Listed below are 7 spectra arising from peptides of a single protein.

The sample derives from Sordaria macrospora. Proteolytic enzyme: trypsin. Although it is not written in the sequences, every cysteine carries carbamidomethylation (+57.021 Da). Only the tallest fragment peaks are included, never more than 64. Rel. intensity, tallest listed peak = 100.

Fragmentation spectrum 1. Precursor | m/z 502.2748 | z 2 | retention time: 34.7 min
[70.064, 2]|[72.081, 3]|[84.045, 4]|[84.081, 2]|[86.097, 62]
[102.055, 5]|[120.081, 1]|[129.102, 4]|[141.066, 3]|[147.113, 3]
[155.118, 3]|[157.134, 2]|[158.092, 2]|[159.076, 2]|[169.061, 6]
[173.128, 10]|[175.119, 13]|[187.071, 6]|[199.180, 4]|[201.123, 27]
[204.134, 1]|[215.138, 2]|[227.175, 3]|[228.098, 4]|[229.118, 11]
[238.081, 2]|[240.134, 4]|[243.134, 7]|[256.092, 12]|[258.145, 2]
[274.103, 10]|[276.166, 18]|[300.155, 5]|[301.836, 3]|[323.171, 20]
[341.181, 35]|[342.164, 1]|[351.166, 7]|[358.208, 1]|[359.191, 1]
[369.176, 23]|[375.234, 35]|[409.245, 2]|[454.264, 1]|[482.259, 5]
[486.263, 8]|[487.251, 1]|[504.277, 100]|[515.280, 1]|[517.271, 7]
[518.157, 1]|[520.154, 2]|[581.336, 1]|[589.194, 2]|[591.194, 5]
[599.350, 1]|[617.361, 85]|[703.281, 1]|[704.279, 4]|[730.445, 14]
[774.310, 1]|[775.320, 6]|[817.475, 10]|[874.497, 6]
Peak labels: 72.081 is immonium V, 84.045 is immonium E-H2O, 86.097 is immonium L/I, 102.055 is a1, 158.092 is y1-NH3, 159.076 is a2, 169.061 is b2-H2O, 173.128 is int(SL-CO), 175.119 is y1, 187.071 is b2, 199.180 is int(LL-CO), 201.123 is int(SL), 215.138 is int(LE-CO), 227.175 is int(LL), 229.118 is int(EV), 240.134 is int(GSL-H2O), 243.134 is int(LE), 256.092 is b3-H2O, 258.145 is int(GSL), 274.103 is b3, 276.166 is y2, 358.208 is y3-NH3, 369.176 is b4-H2O, 375.234 is y3, 409.245 is y7^2+, 482.259 is b5-H2O, 486.263 is y4-H2O, 487.251 is y4-NH3, 504.277 is y4, 599.350 is y5-H2O, 617.361 is y5, 730.445 is y6, 817.475 is y7, 874.497 is y8
Proposed peptide: EGSLLEVTR 0.99

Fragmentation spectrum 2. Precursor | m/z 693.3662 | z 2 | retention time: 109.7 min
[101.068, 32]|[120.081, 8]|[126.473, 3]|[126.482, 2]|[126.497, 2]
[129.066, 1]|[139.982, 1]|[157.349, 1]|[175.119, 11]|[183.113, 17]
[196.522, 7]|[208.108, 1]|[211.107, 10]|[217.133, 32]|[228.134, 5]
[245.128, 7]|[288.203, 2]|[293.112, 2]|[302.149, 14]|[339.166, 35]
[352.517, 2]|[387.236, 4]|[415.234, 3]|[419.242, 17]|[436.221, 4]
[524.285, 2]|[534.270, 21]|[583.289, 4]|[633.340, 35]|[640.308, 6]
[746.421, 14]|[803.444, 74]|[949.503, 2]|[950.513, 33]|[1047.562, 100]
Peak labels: 120.081 is immonium F, 175.119 is y1, 183.113 is a2, 211.107 is b2, 217.133 is int(PF-CO), 228.134 is int(VQ), 245.128 is int(PF), 288.203 is y2, 302.149 is int(PFG), 339.166 is b3, 415.234 is int(PFGL), 419.242 is y3, 436.221 is b4, 524.285 is y9^2+, 534.270 is y4, 583.289 is b5, 633.340 is y5, 640.308 is b6, 746.421 is y6, 803.444 is y7, 950.513 is y8, 1047.562 is y9
Proposed peptide: (pyro)-QVQPFGLVDMLR 0.99

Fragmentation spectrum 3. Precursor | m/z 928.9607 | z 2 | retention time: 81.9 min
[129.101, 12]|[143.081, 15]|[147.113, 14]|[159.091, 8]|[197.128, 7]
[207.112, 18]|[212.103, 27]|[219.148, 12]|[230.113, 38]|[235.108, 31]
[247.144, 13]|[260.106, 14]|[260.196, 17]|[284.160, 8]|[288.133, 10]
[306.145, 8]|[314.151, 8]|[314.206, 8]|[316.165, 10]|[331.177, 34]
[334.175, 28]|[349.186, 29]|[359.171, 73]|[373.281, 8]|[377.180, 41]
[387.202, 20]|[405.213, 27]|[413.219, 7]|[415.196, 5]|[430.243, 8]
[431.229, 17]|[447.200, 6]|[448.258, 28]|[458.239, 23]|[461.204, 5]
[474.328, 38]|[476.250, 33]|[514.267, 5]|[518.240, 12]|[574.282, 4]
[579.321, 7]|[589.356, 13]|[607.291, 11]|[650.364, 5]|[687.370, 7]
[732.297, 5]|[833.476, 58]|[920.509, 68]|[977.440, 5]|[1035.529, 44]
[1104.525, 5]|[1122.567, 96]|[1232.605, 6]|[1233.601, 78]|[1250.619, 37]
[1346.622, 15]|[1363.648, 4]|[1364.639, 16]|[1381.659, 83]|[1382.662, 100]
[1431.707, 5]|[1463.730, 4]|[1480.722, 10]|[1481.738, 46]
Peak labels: 129.101 is y1-H2O, 143.081 is b2, 147.113 is y1, 207.112 is int(SF-CO), 212.103 is b3-H2O, 219.148 is int(FV-CO), 230.113 is b3, 235.108 is int(SF), 247.144 is int(FV), 260.106 is int(MQ), 260.196 is y2, 288.133 is int(ASF-H2O), 306.145 is int(ASF), 316.165 is int(SFV-H2O), 334.175 is int(SFV), 349.186 is a4, 359.171 is b4-H2O, 373.281 is y3, 377.180 is b4, 405.213 is int(ASFV), 448.258 is a5, 458.239 is b5-H2O, 461.204 is int(PFDT), 474.328 is y4, 476.250 is b5, 574.282 is int(PFDTL), 589.356 is y5, 607.291 is b6, 687.370 is int(PFDTLL), 833.476 is y7, 920.509 is y8, 1035.529 is y9, 1122.567 is y10, 1232.605 is y11-H2O, 1233.601 is y11-NH3, 1250.619 is y11, 1363.648 is y12-H2O, 1364.639 is y12-NH3, 1381.659 is y12, 1382.662 is y12 13C, 1480.722 is y13
Proposed peptide: AASFVMQSDSPFDTLLK 0.99

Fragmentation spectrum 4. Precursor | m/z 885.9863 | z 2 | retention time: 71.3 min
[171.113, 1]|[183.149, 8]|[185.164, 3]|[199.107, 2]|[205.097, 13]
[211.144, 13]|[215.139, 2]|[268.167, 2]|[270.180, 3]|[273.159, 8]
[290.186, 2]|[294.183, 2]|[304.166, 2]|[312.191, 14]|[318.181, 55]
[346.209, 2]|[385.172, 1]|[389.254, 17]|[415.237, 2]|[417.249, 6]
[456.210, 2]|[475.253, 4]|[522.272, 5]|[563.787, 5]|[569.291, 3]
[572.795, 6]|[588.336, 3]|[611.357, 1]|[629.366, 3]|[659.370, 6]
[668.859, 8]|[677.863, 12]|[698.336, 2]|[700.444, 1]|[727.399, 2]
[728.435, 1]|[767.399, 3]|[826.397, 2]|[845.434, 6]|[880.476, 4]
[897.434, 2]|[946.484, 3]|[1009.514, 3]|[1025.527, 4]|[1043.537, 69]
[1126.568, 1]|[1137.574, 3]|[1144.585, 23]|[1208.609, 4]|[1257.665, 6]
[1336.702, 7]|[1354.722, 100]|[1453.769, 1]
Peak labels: 171.113 is int(GL), 183.149 is int(PL-CO), 199.107 is int(TP), 205.097 is b2, 211.144 is int(PL), 215.139 is int(LT), 270.180 is int(GLV), 290.186 is a3, 294.183 is int(PLT-H2O), 312.191 is int(PLT), 318.181 is b3, 346.209 is y3, 385.172 is int(PTGE), 389.254 is a4, 417.249 is b4, 456.210 is int(PTGEA), 475.253 is y4, 522.272 is y10^2+, 563.787 is y11-H2O^2+, 569.291 is int(PTGEAI), 572.795 is y11^2+, 588.336 is y5, 659.370 is y6, 668.859 is y13-H2O^2+, 677.863 is y13^2+, 700.444 is a7, 727.399 is y14^2+, 728.435 is b7, 845.434 is y8, 946.484 is y9, 1025.527 is y10-H2O, 1043.537 is y10, 1126.568 is y11-H2O, 1144.585 is y11, 1257.665 is y12, 1336.702 is y13-H2O, 1354.722 is y13
Proposed peptide: FGLVPLTPTGEAIEQAK 0.99

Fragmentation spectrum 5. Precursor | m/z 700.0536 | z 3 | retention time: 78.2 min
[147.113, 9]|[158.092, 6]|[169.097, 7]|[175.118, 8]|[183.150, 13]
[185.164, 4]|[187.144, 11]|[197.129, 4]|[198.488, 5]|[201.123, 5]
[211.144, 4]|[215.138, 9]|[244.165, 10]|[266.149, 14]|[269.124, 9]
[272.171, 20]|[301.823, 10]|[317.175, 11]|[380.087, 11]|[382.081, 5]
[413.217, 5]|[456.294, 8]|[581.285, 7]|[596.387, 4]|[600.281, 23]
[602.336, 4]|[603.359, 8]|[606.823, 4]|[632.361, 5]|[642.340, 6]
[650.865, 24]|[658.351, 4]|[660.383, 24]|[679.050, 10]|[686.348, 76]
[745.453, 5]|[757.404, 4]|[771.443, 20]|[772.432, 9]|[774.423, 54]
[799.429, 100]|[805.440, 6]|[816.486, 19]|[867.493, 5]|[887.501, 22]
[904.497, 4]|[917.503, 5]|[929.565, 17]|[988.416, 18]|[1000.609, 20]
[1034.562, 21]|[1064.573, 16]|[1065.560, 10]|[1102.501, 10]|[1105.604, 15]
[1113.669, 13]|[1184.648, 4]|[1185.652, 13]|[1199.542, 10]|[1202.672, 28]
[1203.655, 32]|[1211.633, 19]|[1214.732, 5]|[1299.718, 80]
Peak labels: 158.092 is y1-NH3, 169.097 is int(PA), 175.118 is y1, 183.150 is int(IP-CO), 211.144 is int(IP), 266.149 is int(PPA), 272.171 is y2, 413.217 is int(PPAF), 456.294 is y4, 603.359 is y5, 658.351 is a6, 660.383 is y6, 686.348 is b6, 757.404 is y7-NH3, 774.423 is y7, 799.429 is b7, 887.501 is y8, 1034.562 is y9, 1064.573 is b10, 1105.604 is y10, 1185.652 is y11-NH3, 1202.672 is y11, 1211.633 is b11, 1299.718 is y12
Proposed peptide: LRADTEIPPAFINGFAIPR 0.99

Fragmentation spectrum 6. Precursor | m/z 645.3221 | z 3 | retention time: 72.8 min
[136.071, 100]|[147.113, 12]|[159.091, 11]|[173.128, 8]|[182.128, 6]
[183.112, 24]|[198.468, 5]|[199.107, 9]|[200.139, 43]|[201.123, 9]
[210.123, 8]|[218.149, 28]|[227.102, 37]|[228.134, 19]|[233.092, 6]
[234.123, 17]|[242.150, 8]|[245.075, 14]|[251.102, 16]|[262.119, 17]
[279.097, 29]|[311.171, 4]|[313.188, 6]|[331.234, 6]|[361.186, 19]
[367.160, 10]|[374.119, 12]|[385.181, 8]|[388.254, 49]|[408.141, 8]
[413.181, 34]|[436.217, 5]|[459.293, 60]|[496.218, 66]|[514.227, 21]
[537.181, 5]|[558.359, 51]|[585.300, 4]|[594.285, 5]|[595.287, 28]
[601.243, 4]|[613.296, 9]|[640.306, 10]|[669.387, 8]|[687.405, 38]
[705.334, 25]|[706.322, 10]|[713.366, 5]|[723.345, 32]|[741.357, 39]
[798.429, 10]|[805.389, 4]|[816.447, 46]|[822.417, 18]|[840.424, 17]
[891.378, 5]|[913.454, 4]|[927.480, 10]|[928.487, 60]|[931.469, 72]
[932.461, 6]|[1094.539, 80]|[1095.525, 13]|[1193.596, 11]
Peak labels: 147.113 is y1, 159.091 is immonium W, 199.107 is int(PE-CO), 200.139 is a2, 201.123 is y2-NH3, 210.123 is b2-H2O, 218.149 is y2, 227.102 is int(PE), 228.134 is b2, 242.150 is int(AGL), 245.075 is int(DE), 251.102 is int(YD-CO), 279.097 is int(YD), 313.188 is int(AGLA), 331.234 is y3, 374.119 is int(DEE), 388.254 is y4, 408.141 is int(YDE), 413.181 is int(PEW), 436.217 is b4-H2O, 459.293 is y5, 514.227 is int(PEWT), 537.181 is int(YDEE), 558.359 is y6, 613.296 is int(PEWTV), 640.306 is b5, 669.387 is y7-H2O, 687.405 is y7, 723.345 is b6-H2O, 741.357 is b6, 798.429 is y8-H2O, 805.389 is y14^2+, 816.447 is y8, 822.417 is b7-H2O, 840.424 is b7, 913.454 is y9-H2O, 931.469 is y9, 1094.539 is y10, 1193.596 is y11
Proposed peptide: QVPEWTVYDEEVAGLAK 0.99

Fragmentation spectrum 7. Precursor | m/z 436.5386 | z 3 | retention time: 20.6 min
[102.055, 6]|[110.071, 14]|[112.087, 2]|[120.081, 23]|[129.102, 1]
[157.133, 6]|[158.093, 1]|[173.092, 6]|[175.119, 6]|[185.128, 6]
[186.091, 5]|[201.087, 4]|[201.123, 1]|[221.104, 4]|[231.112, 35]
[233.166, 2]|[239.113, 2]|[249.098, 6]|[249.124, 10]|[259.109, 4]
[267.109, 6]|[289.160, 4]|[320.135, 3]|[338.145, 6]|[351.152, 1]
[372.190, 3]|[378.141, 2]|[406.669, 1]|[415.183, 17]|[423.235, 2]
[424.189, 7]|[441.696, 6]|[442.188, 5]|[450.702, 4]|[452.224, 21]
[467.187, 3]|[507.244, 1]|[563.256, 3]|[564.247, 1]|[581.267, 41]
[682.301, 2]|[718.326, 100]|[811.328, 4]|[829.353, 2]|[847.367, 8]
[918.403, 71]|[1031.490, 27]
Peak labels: 102.055 is a1, 110.071 is immonium H, 112.087 is immonium R-NH3, 120.081 is immonium F, 157.133 is int(LA-CO), 158.093 is y1-NH3, 173.092 is int(AE-CO), 175.119 is y1, 185.128 is int(LA), 201.087 is int(AE), 239.113 is int(EH-CO), 249.098 is int(EH-H2O), 249.124 is a2, 259.109 is b2-H2O, 267.109 is int(EH), 289.160 is y2, 320.135 is int(AEH-H2O), 338.145 is int(AEH), 351.152 is y5-NH3^2+, 372.190 is b3-H2O, 415.183 is y6-H2O^2+, 424.189 is y6^2+, 450.702 is y7-H2O^2+, 452.224 is y3, 467.187 is int(AEHE), 507.244 is y8-H2O^2+, 563.256 is y4-H2O, 581.267 is y4, 718.326 is y5, 829.353 is y6-H2O, 847.367 is y6, 918.403 is y7, 1031.490 is y8
Proposed peptide: EFLAEHEYNR 0.99

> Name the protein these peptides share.
UDP-glucose:glycoprotein glucosyltransferase (SMACR_03536, A0A8S9A3Y6).